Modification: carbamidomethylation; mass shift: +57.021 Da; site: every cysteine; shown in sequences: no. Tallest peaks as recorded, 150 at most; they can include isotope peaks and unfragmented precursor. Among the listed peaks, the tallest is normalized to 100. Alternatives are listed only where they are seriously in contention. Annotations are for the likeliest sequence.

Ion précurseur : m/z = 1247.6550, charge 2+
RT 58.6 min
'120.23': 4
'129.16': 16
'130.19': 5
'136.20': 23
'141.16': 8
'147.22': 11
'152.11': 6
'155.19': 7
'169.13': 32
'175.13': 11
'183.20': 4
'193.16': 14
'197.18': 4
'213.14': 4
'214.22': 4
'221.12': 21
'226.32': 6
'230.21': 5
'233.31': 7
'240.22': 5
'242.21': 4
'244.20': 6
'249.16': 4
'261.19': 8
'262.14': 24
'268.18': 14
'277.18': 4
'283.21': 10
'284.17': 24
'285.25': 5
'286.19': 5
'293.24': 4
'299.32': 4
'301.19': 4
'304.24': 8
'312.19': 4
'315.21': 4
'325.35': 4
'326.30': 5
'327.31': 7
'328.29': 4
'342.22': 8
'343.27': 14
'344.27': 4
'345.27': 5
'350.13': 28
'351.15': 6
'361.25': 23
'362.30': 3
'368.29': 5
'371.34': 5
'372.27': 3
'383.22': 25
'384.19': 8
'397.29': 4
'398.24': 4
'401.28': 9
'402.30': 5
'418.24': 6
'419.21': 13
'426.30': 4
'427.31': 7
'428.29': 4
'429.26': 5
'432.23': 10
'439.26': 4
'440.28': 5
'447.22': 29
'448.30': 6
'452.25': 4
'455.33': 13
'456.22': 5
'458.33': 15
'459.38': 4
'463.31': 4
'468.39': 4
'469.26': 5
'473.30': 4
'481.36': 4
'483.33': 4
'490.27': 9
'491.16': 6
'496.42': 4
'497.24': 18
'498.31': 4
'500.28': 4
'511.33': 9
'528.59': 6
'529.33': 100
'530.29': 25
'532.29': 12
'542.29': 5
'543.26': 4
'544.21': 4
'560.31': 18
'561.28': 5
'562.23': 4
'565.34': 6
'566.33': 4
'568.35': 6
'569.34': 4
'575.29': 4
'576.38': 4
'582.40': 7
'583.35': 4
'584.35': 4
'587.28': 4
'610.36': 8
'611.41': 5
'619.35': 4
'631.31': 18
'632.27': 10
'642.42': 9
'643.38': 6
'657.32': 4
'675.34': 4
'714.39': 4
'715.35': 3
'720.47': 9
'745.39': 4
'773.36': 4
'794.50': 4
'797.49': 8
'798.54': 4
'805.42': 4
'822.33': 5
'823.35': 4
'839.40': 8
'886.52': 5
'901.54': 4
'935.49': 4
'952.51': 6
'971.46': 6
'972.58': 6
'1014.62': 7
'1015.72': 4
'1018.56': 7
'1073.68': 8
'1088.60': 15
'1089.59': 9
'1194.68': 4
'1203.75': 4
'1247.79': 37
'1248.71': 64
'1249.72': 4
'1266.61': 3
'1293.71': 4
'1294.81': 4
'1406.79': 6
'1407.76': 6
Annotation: y1-H2O = 129.16 | immonium Y = 136.20 | y1 = 147.22 | a2 = 193.16 | b2 = 221.12 | y2-H2O = 244.20 | y2 = 262.14 | y3-H2O = 343.27 | b3 = 350.13 | b3 isotope = 351.15 | y3 = 361.25 | y3 isotope = 362.30 | y4 = 432.23 | a4 = 469.26 | b4 = 497.24 | b4 isotope = 498.31 | y5-H2O = 511.33 | y5 = 529.33 | y5 isotope = 530.29 | a5 = 582.40 | b5 = 610.36 | y6 = 642.42 | y7 = 805.42 | b7-NH3 = 822.33 | b7 = 839.40 | b8-NH3 = 935.49 | b8 = 952.51 | y10 = 1088.60 | y10 isotope = 1089.59 | b11 = 1194.68 | b12 = 1293.71 | b12 isotope = 1294.81 | b13 = 1406.79 | b13 isotope = 1407.76
Call: GYEFINDIKGGVIPGEYIPAVDK - probable
PTMs: none
Calculated monoisotopic mass: 2493.2791 Da
Precursor error: +6.5 ppm
Share of listed intensity explained: 36%
Backbone bonds with an ion: 16 of 22
Taxon: Escherichia coli
Observed mass: 2493.295 Da
Residues the ladder does not order: G1-Y2, N6-D7, K9-G11, P14-E16

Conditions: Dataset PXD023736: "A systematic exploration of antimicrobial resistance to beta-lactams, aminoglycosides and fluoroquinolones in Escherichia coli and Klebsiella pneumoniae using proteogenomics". Origin (species): Escherichia coli. The sample: material: cell pellet; medium: Mueller-Hinton II broth; time: overnight culture. The peptides come from proteins digested with trypsin. Fragmentation was carried out by HCD, with Orbitrap Fusion Lumos as the instrument. The fragment scans are low resolution (about ±0.5 m/z).